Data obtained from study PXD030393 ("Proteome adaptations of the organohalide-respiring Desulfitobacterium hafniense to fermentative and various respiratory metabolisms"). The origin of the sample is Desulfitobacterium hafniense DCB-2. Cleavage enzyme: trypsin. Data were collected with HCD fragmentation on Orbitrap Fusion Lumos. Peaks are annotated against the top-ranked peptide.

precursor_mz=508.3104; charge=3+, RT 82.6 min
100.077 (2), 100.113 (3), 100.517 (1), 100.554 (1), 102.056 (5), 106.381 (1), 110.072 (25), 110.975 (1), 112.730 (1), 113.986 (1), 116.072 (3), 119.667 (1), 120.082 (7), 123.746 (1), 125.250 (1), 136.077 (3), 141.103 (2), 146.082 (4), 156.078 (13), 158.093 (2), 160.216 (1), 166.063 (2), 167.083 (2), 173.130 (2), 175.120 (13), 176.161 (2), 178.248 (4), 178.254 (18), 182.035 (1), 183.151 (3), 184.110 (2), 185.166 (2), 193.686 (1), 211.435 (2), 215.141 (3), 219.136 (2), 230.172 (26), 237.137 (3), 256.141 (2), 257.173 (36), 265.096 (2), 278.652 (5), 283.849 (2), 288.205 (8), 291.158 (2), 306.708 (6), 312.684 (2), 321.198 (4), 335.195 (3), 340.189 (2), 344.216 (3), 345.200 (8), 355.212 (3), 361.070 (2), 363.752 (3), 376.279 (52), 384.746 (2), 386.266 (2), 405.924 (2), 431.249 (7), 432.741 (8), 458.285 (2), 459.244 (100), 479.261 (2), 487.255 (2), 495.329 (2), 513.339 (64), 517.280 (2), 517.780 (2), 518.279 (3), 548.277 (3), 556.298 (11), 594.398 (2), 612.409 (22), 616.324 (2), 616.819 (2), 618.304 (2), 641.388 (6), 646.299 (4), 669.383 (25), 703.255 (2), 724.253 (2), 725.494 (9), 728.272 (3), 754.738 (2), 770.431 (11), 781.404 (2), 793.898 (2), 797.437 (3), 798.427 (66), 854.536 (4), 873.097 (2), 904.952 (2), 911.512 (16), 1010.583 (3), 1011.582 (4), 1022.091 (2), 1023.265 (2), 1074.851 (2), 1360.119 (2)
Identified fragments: 376.279 y1, 513.339 y2, 257.173 y2^2+, 612.409 y3, 306.708 y3^2+, 725.494 y4, 854.536 y5, 345.200 b1, 459.244 b2, 556.298 b3, 669.383 b4, 798.427 b5, 911.512 b6, 1010.583 b7, 495.329 y2-18, 594.398 y3-18, 781.404 b5-17, 431.249 a2, 641.388 a4, 770.431 a5, 237.137 internal VH, 340.189 internal PLQ(+0.98), 110.072 H immonium, 230.172 cleaved tag
Peptide call: (+229.16)-DNPLQ(+0.98)IVHK(+229.16)
Est. probability: 99%
Alternatives: none
Modifications: a TMT 6/10/11-plex tag on the N-terminus, deamidation on Q5 and a TMT 6/10/11-plex tag on K9
Calculated mass: 1521.8921 Da
Share of listed intensity explained: 70%
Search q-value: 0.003
Source protein: Beta-lactamase domain protein (Dhaf_1187, B8G130)
Organism: Desulfitobacterium hafniense
Order not fixed by the main ion series: none